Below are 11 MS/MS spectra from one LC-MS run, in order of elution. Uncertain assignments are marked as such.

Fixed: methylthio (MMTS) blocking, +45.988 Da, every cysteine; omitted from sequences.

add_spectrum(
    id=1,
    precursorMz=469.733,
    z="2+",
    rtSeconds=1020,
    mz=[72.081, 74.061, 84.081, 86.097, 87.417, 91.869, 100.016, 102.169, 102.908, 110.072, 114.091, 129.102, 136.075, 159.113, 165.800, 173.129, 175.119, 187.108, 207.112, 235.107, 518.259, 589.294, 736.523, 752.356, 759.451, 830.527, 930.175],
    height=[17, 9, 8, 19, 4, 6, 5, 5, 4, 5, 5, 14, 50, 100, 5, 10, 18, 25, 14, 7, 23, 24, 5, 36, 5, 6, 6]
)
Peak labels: y_1 at 175.119; y_4 at 518.259; y_5 at 589.294; y_6 at 752.356; b_2 at 187.108; a_2 at 159.113; YA-CO internal at 207.112; YA internal at 235.107; imm V at 72.081; imm Y at 136.075
Possible identities:
1. SVYAAE[Methyl]ER, low
2. SVYAAEE[Methyl]R, low
Too few site-determining ions to place the modification firmly.

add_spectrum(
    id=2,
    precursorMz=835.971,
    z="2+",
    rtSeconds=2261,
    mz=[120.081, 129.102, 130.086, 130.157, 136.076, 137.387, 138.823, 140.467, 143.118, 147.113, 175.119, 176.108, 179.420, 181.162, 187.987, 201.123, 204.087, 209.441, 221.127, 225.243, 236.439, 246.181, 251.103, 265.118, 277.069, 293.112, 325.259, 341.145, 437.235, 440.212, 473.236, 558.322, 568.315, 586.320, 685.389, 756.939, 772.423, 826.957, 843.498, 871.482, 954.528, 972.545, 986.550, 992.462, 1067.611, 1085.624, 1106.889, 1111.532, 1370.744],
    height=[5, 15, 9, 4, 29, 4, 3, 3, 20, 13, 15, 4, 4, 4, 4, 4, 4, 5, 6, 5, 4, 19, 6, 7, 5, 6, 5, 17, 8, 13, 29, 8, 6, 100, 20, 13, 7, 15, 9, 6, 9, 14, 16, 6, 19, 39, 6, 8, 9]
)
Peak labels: y_1 at 147.113; y_2 at 246.181; y_10 at 986.550; y_14 at 1370.744; y_15++ at 756.939; b_5 at 473.236; b_6 at 586.320; b_7 at 685.389; b_8 at 772.423; b_9 at 871.482; b_10 at 972.545; b_11 at 1085.624; y_1-H2O at 129.102; y_1-NH3 at 130.086; b_6-H2O at 568.315; b_10-H2O at 954.528; b_11-H2O at 1067.611; a_6 at 558.322; a_9 at 843.498; parent-H2O++ at 826.957; VT internal at 201.123; PGGE internal at 341.145; PGGEV internal at 440.212
Possible identities:
1. GTK[Methyl]GDIVSVTLPGGEVK, medium
2. GTKGD[Methyl]IVSVTLPGGEVK, very low
Too few site-determining ions to place the modification firmly.

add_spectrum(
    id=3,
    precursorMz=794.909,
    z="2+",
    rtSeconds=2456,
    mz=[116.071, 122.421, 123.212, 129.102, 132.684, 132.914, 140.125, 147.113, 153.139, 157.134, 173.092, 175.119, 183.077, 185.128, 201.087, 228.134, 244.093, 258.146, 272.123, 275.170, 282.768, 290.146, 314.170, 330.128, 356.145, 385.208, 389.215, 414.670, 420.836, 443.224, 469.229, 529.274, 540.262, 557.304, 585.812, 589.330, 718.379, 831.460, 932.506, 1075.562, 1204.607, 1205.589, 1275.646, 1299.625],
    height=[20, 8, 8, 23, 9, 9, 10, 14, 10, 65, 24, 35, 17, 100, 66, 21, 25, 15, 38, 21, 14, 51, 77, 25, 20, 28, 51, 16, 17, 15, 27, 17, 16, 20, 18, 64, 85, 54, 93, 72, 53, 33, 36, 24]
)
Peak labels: y_1 at 147.113; y_2 at 275.170; y_3 at 389.215; y_5 at 589.330; y_6 at 718.379; y_7 at 831.460; y_8 at 932.506; y_9 at 1075.562; y_10 at 1204.607; y_11 at 1275.646; b_2 at 185.128; b_3 at 314.170; b_4 at 385.208; y_1-H2O at 129.102; y_2-NH3 at 258.146; y_9-H2O++ at 529.274; a_2 at 157.134; AE-CO internal at 173.092; AE-H2O internal at 183.077; AE internal at 201.087; LN internal at 228.134; AEA internal at 272.123; EAE internal at 330.128; SLNQ internal at 443.224
Possible identities:
1. LAEAEE[Methyl]TIESLNQK, fairly high

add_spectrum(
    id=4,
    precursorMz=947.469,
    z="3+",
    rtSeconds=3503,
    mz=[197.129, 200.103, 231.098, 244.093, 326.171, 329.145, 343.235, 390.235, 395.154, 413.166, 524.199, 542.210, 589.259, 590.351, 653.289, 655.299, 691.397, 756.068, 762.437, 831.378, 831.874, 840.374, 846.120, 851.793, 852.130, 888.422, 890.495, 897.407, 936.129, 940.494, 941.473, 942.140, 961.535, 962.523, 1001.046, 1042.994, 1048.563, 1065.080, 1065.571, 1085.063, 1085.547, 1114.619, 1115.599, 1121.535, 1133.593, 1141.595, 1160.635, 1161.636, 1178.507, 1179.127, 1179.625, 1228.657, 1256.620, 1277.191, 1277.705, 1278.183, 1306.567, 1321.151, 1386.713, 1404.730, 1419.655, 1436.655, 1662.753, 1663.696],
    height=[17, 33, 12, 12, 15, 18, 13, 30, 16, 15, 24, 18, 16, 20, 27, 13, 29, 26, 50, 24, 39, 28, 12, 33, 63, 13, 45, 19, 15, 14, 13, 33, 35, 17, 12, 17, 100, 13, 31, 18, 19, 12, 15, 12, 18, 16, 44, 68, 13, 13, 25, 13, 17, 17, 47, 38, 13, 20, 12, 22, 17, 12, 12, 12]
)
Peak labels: nothing assigned
Possible identities: unknown

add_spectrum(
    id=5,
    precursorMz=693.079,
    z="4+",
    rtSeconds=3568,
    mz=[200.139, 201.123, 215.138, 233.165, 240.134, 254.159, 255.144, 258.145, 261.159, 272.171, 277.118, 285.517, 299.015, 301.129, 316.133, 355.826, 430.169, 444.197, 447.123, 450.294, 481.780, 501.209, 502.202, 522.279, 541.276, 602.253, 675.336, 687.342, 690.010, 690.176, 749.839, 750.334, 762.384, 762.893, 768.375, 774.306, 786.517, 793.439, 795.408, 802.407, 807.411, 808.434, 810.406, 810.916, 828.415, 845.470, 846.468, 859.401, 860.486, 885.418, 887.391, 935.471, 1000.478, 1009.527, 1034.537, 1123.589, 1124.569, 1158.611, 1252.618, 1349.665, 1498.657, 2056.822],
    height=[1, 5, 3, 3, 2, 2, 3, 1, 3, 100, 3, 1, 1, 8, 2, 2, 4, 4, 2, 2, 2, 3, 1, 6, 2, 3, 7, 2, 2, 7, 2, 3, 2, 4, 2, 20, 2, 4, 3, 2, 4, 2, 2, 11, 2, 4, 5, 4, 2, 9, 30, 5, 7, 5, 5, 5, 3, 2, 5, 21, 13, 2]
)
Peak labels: y_2 at 272.171; y_6 at 793.439; y_13++ at 762.384; y_14++ at 810.916; y_15++ at 885.418; b_2 at 301.129; b_3 at 430.169; b_4 at 501.209; b_5 at 602.253; b_7 at 774.306; b_8 at 887.391; b_8++ at 444.197; b_9 at 1000.478; y_2-H2O at 254.159; y_2-NH3 at 255.144; y_14-NH3++ at 802.407; PSM internal at 316.133; DHIR internal at 522.279
Possible identities:
1. YHEATGDIICPSMVQGIDHIRDPR, fairly high

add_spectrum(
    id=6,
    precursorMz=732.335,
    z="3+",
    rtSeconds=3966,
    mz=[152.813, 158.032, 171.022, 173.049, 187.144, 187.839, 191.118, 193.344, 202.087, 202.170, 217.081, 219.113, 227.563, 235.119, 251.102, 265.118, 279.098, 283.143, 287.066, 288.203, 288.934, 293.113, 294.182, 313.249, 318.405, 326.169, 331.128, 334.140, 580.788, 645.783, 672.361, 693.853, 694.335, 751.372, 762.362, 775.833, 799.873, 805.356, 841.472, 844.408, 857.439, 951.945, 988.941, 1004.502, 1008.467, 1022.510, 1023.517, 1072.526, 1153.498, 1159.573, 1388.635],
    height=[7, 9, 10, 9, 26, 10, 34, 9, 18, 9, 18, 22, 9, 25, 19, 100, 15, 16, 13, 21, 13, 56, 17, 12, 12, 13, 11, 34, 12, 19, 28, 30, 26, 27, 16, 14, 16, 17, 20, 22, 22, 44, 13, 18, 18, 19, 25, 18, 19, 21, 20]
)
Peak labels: y_2 at 294.182; y_6 at 762.362; y_8 at 1022.510; y_9 at 1159.573; y_12++ at 693.853; y_13++ at 751.372; y_17++ at 951.945; b_2 at 293.113; y_7-H2O at 857.439; y_8-H2O at 1004.502; y_14-NH3++ at 799.873; a_2 at 265.118
Possible identities:
1. YETDANN[Deamidated]GVAHFLEHMAFK, medium

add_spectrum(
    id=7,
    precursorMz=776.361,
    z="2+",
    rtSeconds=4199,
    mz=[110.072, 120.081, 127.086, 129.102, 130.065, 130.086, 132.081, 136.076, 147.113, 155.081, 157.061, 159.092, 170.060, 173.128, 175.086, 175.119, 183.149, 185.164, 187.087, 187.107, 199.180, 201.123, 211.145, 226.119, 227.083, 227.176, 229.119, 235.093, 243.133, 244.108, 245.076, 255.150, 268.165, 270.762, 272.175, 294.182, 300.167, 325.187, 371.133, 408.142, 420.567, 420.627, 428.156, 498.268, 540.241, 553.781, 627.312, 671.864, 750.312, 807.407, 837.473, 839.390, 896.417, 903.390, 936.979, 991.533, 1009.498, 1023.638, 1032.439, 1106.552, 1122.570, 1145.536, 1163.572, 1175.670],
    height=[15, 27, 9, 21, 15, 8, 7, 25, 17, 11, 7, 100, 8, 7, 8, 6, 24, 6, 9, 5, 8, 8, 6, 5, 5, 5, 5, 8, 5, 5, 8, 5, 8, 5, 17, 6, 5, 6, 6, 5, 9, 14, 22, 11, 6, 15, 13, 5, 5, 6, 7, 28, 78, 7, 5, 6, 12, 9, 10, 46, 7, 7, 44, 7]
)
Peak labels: y_1 at 147.113; y_2 at 294.182; y_4 at 498.268; y_5 at 627.312; y_7 at 839.390; y_8 at 896.417; y_9 at 1009.498; y_10 at 1106.552; y_10++ at 553.781; y_11 at 1163.572; y_1-H2O at 129.102; y_1-NH3 at 130.086; b_3-H2O at 371.133; b_4-H2O at 428.156; GP-CO internal at 127.086; GP internal at 155.081; PI-CO internal at 183.149; PI internal at 211.145; WG internal at 244.108; DE internal at 245.076; GPI internal at 268.165; GPIG internal at 325.187; imm F at 120.081; imm W at 159.092
Possible identities:
1. N[Deamidated]SWGPIGPDEGFFK, fairly high

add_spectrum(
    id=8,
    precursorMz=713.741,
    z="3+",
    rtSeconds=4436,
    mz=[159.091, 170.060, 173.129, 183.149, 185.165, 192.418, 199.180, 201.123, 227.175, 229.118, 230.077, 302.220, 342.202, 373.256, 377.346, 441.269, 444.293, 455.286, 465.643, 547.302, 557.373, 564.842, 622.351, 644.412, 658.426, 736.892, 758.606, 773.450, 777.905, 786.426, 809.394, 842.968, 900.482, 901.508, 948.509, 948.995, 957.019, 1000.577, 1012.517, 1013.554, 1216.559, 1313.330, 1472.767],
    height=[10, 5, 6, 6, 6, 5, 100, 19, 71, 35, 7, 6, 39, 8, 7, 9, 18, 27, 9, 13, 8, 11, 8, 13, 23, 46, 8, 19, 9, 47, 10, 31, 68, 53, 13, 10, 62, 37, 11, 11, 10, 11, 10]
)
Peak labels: y_2 at 302.220; y_3 at 373.256; y_4 at 444.293; y_5 at 557.373; y_6 at 658.426; y_7 at 773.450; y_8 at 901.508; y_9 at 1000.577; y_10++ at 564.842; y_11++ at 622.351; y_13 at 1472.767; y_13++ at 736.892; y_14++ at 786.426; y_15++ at 842.968; y_16++ at 900.482; y_17++ at 957.019; y_18++ at 1013.554; b_2 at 227.175; b_4 at 455.286; y_14-NH3++ at 777.905; y_17-NH3++ at 948.509; a_2 at 199.180; ID-CO internal at 201.123; ID internal at 229.118; ND internal at 230.077; LID internal at 342.202; IDLV internal at 441.269
Possible identities:
1. ILIDLVNDDKVQDTLAALR[Methyl], fairly high

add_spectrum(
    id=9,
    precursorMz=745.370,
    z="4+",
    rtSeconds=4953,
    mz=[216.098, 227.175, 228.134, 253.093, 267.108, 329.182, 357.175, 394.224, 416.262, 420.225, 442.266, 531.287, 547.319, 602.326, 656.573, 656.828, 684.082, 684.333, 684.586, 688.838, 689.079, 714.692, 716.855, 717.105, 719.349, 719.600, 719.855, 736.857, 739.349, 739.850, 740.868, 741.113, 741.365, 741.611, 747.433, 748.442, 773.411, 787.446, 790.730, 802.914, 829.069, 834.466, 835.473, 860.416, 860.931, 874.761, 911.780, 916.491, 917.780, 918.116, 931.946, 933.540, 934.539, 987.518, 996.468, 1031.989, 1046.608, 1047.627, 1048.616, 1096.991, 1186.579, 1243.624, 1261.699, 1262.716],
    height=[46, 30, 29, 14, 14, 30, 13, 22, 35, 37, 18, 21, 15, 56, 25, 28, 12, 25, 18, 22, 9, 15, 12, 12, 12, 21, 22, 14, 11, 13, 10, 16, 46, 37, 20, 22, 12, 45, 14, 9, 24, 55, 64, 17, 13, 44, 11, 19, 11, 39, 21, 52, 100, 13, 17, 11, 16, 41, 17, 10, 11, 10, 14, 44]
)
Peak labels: nothing assigned
Possible identities: unassigned

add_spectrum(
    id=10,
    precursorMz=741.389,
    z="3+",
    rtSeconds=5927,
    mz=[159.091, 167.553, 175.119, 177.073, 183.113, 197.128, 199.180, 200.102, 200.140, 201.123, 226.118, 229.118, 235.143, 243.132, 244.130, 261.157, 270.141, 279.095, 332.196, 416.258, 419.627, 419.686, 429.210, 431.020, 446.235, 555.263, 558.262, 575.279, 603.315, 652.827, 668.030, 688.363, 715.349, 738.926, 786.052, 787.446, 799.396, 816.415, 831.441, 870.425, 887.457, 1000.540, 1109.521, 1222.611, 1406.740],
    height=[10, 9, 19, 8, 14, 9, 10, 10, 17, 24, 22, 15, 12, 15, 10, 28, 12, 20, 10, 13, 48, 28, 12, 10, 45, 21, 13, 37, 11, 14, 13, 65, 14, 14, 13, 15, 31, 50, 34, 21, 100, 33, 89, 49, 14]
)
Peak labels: nothing assigned
Possible identities: unknown

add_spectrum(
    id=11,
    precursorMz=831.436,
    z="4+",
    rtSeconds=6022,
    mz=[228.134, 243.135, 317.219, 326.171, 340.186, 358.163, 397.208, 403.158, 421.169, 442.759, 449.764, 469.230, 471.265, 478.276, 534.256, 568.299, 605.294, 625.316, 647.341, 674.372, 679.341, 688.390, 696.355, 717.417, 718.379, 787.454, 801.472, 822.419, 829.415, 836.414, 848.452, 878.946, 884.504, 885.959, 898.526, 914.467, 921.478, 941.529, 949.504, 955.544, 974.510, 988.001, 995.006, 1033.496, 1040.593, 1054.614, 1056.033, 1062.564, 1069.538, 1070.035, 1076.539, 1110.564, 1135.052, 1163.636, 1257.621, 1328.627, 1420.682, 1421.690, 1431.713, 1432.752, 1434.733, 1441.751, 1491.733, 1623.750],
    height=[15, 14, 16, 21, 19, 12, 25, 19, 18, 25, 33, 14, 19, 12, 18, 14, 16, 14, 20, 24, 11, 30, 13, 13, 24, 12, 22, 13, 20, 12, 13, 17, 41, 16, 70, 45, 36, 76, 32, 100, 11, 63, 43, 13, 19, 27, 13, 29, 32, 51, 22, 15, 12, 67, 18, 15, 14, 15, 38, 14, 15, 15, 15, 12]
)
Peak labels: y_3 at 317.219; y_6 at 688.390; y_7 at 801.472; y_8 at 898.526; y_8++ at 449.764; y_9 at 955.544; y_9++ at 478.276; y_10 at 1054.614; b_4 at 421.169; b_5 at 534.256; b_6 at 647.341; b_7 at 718.379; b_15++ at 829.415; b_16++ at 878.946; b_17++ at 914.467; b_18++ at 988.001; b_19++ at 1069.538; b_20++ at 1135.052; y_19-H2O++ at 1062.564; b_4-H2O at 403.158; EI internal at 243.135; PEV internal at 326.171; LPE internal at 340.186; PEVA internal at 397.208; b_19++ isotope at 1070.035
Possible identities:
1. GFSEILAGKYDHLPEVAFYMVGPIE[Methyl]EVVAK, low
2. GFSEILAGKYDHLPEVAFYMVGPIEE[Methyl]VVAK, low
Too few site-determining ions to place the modification firmly.

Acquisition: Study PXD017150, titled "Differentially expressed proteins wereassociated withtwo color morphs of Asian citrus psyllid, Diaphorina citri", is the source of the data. Species of origin: Diaphorina citri. The study compares protein profiles of blue and non-blue (gray and yellow) color morphs of the Asian citrus psyllid, which differ in flight capacity and in how efficiently they transmit the Huanglongbing-associated bacterium. It also asks how infection with that bacterium changes the abundance of immunity-related proteins in each morph. The enzyme used for digestion was trypsin. The measurements were made on Q Exactive.